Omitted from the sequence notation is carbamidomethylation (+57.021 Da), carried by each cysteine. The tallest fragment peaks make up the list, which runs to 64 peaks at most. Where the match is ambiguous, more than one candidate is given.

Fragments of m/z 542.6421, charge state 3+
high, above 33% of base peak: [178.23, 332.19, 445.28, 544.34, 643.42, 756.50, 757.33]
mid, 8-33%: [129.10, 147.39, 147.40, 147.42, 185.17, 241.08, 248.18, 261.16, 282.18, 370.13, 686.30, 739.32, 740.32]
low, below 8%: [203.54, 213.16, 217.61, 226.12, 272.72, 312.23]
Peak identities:
y1-H2O 129.10
LV-CO internal 185.17
LV internal 213.16
b2-H2O 241.08
y2 261.16
LVV internal 312.23
y3 332.19
b3-H2O 370.13
y4 445.28
y5 544.34
y6 643.42
b6 686.30
b7-H2O 739.32
b7-NH3 740.32
y7 756.50
b7 757.33
ID: EEELANAILVVLANK
Confidence in the match: near certain
Mass error: +0.5 ppm; Explained intensity: 78%; Precursor neutral mass: 1624.904 Da

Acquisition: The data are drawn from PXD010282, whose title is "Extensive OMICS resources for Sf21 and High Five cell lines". Species listed for the study: Spodoptera frugiperda and Trichoplusia ni. Sample details: strain: High Five; material: cells; extract: tryptic peptides, high pH reversed-phase prefractionated; method: MaxQuant Andromeda peak list, HCD FTMS. Proteins were proteolysed with trypsin. The software merged each recognised isotope cluster into one peak at charge 1.